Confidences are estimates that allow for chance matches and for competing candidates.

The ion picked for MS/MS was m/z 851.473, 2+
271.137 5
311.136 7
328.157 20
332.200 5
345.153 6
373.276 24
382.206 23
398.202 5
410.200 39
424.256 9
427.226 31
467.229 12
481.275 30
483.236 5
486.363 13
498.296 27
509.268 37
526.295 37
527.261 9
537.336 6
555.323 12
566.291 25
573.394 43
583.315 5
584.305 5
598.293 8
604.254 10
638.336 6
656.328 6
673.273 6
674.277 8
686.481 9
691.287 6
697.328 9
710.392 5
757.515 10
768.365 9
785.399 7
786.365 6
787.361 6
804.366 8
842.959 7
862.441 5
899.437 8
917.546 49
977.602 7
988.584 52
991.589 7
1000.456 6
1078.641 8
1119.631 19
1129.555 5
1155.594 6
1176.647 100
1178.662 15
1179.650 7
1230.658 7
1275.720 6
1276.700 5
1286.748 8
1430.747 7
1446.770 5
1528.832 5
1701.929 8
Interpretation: VGVGNVGMAC(cam)AISILLK (0.99)
Formula: C74H132N20O21S2
Calculated monoisotopic mass: 1700.9317 Da
Explained intensity: 63%
Bonds covered: 11 of 16
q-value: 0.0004
Source protein: L-lactate dehydrogenase C chain (Ldhc, P00342)
Position in protein: 26-42
Species: Mus musculus
Observed mass: 1700.931 Da
Specificity: one end was not made by the enzyme
Order not fixed by the main ion series: V1-V3, G4-N5, L15-K17
Annotated peaks: 271.14 is VGN internal | 373.28 is y3 | 410.20 is b5-NH3 | 427.23 is b5 | 486.36 is y4 | 509.27 is b6-NH3 | 526.30 is b6 | 555.32 is a7 | 566.29 is b7-NH3 | 573.39 is y5 | 583.32 is b7 | 686.48 is y6 | 697.33 is b8-NH3 | 757.52 is y7 | 768.37 is b9-NH3 | 785.40 is b9 | 842.96 is prec-NH3²⁺ | 917.55 is y8 | 988.58 is y9 | 1119.63 is y10 | 1129.56 is b12 | 1176.65 is y11 | 1275.72 is y12 | 1446.77 is y14 | 1528.83 is y15-NH3 | 1701.93 is prec

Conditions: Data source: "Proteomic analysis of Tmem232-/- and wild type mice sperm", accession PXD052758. Sample: Mus musculus. Proteins were subjected to digestion with trypsin. Instrument = timsTOF Pro. Fragments with a clear isotope pattern were recalculated as singly charged ions.